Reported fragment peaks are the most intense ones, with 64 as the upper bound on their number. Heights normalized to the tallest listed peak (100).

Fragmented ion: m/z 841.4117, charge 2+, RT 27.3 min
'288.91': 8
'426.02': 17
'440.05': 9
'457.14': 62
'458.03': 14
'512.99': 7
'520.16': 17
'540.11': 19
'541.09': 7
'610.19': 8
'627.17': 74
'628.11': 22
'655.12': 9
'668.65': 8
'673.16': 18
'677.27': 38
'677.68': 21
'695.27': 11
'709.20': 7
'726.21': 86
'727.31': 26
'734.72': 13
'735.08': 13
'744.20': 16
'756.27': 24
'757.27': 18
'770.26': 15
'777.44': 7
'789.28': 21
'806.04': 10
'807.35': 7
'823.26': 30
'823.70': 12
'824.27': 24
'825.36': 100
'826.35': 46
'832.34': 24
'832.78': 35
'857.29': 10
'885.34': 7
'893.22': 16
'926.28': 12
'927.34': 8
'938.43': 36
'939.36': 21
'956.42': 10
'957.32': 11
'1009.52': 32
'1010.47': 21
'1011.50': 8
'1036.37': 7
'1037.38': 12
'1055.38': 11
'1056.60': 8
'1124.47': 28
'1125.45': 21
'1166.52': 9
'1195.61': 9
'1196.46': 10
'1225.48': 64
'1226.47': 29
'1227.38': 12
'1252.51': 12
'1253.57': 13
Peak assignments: 288.91: y3; 426.02: y4; 540.11: b7-H2O or y5; 610.19: y6-NH3; 627.17: y6; 628.11: y6 isotope; 655.12: b8-H2O; 673.16: b8; 677.27: y14++; 709.20: y7-NH3; 726.21: y7; 727.31: y7 isotope; 734.72: y15++; 744.20: b9; 770.26: y16++; 806.04: y17++; 807.35: y8-H2O; 825.36: y8; 826.35: y8 isotope; 832.78: parent-H2O++; 857.29: b10; 938.43: y9; 939.36: y9 isotope; 956.42: b11; 1009.52: y10; 1010.47: y10 isotope; 1037.38: b12-H2O; 1055.38: b12; 1124.47: y11 or b13-H2O; 1195.61: y12; 1252.51: y13
First choice: AAADTGADAIVVSNHGGR
Probability correct: 0.99
Mods: none
Chemical formula: C68H112N24O26
Calculated mass: 1680.8180 Da
Mass error: -5.4 ppm
Share of listed intensity explained: 58%
Backbone bonds with an ion: 13 of 17
Observed mass: 1680.809 Da
Residues the ladder does not order: A7-D8, S13-N14, G16-R18

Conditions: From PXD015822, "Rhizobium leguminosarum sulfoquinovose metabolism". The sample was sourced from Rhizobium cf. leguminosarum. Sample details: material: whole cell lysate; treatment: sulfoquinovose. Proteins were subjected to digestion with trypsin. Run on LTQ Orbitrap Elite, fragmented with CID. MS2 resolution: low (0.5 m/z tolerance).